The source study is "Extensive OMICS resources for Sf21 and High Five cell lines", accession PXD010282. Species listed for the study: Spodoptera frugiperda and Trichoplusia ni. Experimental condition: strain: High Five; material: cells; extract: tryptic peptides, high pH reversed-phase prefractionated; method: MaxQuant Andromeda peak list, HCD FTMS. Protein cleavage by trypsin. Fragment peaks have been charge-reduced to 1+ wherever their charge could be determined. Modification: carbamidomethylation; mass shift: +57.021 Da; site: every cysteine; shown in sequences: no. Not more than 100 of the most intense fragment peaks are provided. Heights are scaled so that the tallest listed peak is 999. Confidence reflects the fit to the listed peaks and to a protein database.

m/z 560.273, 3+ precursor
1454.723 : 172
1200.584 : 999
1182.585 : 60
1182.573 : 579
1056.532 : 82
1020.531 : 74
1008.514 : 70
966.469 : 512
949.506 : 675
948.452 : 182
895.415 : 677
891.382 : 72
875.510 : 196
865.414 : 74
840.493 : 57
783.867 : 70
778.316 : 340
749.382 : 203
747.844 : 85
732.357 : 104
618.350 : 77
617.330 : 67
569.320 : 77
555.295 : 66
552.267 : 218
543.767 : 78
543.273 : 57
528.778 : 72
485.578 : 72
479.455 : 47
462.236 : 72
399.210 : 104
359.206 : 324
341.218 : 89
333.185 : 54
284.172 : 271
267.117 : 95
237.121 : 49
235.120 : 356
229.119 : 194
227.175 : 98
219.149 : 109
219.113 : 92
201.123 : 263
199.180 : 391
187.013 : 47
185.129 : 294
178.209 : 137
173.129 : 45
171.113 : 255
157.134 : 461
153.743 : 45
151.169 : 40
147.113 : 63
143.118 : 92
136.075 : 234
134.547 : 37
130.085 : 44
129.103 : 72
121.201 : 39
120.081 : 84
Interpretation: LAYMPHTYFVGDHK
Confidence in the match: firm
Monoisotopic mass: 1677.7973 Da | Matched intensity: 40% | Protein's organism: Trichoplusia ni | Order not shown by the fragments: L1-A2, Y3-M4, Y8-F9, V10-D12
Peak labels: 147.113 is y1, 284.172 is y2, 555.295 is y5, 865.414 is y7, 966.469 is y8, 552.267 is y9^2, 1200.584 is y10, 747.844 is y12^2, 185.129 is b2, 129.103 is y1-18, 130.085 is y1-17, 948.452 is y8-18, 1182.573 is y10-18, 157.134 is a2, 120.081 is F immonium, 136.075 is Y immonium